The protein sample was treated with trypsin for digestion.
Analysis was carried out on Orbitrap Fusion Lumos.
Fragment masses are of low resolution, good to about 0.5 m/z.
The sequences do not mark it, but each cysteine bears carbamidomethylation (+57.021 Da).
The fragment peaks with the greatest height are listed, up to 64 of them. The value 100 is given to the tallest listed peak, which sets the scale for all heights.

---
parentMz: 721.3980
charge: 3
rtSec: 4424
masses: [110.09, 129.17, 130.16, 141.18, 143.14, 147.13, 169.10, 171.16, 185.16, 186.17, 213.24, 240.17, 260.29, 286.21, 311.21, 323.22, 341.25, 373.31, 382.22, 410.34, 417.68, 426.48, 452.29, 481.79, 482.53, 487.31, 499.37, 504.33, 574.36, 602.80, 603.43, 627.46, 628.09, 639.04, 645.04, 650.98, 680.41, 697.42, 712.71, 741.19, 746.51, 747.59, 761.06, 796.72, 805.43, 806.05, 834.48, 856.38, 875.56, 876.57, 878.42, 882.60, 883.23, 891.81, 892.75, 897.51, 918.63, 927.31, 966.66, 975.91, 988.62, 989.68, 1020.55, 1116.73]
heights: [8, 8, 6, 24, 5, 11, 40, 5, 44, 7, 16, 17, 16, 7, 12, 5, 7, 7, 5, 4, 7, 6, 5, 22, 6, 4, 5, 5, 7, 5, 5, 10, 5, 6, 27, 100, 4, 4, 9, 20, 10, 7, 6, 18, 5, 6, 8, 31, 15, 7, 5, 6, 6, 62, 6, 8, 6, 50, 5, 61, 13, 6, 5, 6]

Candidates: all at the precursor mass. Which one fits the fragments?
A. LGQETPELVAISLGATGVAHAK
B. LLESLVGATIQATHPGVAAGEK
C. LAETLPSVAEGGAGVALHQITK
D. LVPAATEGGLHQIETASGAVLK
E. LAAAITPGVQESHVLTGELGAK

LVPAATEGGLHQIETASGAVLK, labeled D. Matched b and y ions by option: 4 for A, 4 for B, 6 for C, 23 for D and 5 for E.

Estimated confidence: very strong, 99%
Assigned peaks: 110.09 imm(H), 129.17 y1-H2O, 147.13 y1, 185.16 a2, 213.24 b2, 260.29 y2, 323.22 y7 2+, 452.29 b5, 487.31 y5, 574.36 y6, 627.46 y12 2+ or y7-H2O, 650.98 y20 3+, 712.71 y14 2+, 741.19 y15 2+, 746.51 y8, 796.72 y16-H2O 2+, 805.43 y16 2+, 856.38 y17 2+, 875.56 y9, 876.57 y9 isotope, 891.81 y18 2+, 927.31 y19 2+, 975.91 y20 2+, 988.62 y10, 989.68 y10 isotope, 1116.73 y11